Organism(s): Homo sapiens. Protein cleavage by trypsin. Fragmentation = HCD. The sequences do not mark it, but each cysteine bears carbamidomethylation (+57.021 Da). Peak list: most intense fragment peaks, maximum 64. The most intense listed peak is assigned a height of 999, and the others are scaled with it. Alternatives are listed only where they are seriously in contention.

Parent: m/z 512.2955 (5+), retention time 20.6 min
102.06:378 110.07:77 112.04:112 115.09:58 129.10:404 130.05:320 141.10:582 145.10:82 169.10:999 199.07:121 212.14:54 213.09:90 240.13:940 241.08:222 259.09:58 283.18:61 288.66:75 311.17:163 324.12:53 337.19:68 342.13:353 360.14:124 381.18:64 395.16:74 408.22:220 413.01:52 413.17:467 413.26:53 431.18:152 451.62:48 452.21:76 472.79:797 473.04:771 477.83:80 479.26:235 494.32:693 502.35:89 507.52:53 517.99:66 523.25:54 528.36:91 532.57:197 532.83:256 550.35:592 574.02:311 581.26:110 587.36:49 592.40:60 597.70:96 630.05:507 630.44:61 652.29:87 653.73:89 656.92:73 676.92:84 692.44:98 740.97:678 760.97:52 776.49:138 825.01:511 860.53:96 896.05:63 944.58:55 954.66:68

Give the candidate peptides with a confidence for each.
1. [+42.0106]-SETAPAAPAAPAPAEKTPVKKKARK [firm]

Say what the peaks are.
y4 at 502.35, y5 at 630.44, y8 at 954.66, y8++ at 477.83, y9++ at 528.36, y10++ at 592.40, y11++ at 656.92, y12++ at 692.44, y13++ at 740.97, y13+++ at 494.32, y14++ at 776.49, y14+++ at 517.99, y15++ at 825.01, y15+++ at 550.35, y16++ at 860.53, y16+++ at 574.02, y17++ at 896.05, y17+++ at 597.70, y18++ at 944.58, y18+++ at 630.05, y19+++ at 653.73, b1 at 130.05, b2 at 259.09, b3 at 360.14, b4 at 431.18, y1-H2O at 129.10, b2-H2O at 241.08, b3-H2O at 342.13, b4-H2O at 413.17, b6-H2O at 581.26, b7-H2O at 652.29, a1 at 102.06, internal-AP-CO at 141.10, internal-AP at 169.10, internal-APA at 240.13, internal-APAA at 311.17, internal-PAAP at 337.19, internal-PAAPA at 408.22, internal-PAAPAA at 479.26

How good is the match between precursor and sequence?
Against the calculated m/z of 512.2950, the error is +0.9 ppm.

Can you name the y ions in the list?
y4, y5, y8, y9, y10, y11, y12, y13, y14, y15, y16, y17, y18 and y19.